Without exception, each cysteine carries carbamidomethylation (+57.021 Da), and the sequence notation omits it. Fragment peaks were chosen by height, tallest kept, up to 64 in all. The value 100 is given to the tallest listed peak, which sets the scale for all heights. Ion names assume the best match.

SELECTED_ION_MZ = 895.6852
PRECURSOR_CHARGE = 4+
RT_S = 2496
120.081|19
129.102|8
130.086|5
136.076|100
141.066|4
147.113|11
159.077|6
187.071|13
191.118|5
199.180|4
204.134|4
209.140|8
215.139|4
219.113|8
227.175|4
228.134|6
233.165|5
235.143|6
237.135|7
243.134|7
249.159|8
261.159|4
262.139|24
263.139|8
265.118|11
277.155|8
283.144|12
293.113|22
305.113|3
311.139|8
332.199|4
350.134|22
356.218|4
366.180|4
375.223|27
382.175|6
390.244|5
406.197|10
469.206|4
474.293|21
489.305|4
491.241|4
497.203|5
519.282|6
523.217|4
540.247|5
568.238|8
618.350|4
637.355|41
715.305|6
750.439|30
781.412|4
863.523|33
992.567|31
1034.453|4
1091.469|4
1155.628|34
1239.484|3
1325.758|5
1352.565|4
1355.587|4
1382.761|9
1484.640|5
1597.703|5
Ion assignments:
147.113  y1
262.139  y2
375.223  y3
474.293  y4
637.355  y5
750.439  y6
863.523  y7
992.567  y8
1155.628  y9
1382.761  y12
187.071  b2
350.134  b3
497.203  b4
568.238  b5
715.305  b6
129.102  y1-H2O
130.086  y1-NH3
159.077  a2
469.206  a4
540.247  a5
191.118  internal-FA-CO
199.180  internal-LI-CO
215.139  internal-LE-CO
219.113  internal-FA
227.175  internal-LI
228.134  internal-LGG
233.165  internal-FL-CO
235.143  internal-YV-CO
243.134  internal-LE
249.159  internal-LY-CO
261.159  internal-FL
263.139  internal-YV
265.118  internal-TY
277.155  internal-LY
283.144  internal-YF-CO
293.113  internal-EY
311.139  internal-YF
332.199  internal-AFL
356.218  internal-ELI
366.180  internal-FAF
382.175  internal-YFA
406.197  internal-LYE
489.305  internal-LIYV
519.282  internal-LYEL
120.081  imm F
136.076  imm Y
Possible identities: {"GEYFAFLETYGTHYSSSGSLGGLYELIYVLDK": "99%"}
Mods: none | Monoisotopic mass: 3578.7133 Da | Mass error: -0.5 ppm | Matched intensity: 89% | Bonds covered: 15 of 31 | Protein: Complement component C9 (C9, P02748) | Protein positions: 333-364

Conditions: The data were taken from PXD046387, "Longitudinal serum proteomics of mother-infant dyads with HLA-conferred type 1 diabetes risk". Species of origin: Homo sapiens. Serum proteomes were profiled longitudinally in mother-infant dyads with HLA-conferred type 1 diabetes susceptibility, where infants were weaned to extensively hydrolyzed or regular infant formula. Maternal samples were taken in pregnancy, at delivery and postpartum, and infant samples from cord blood onward, to study feeding effects, dyad correlations and perinatal and age-related changes. Recorded for this sample: material: serum; clinical group: HLA-conferred type 1 diabetes risk. The peptides come from proteins digested with trypsin. Instrument and fragmentation method: Q Exactive HF, HCD.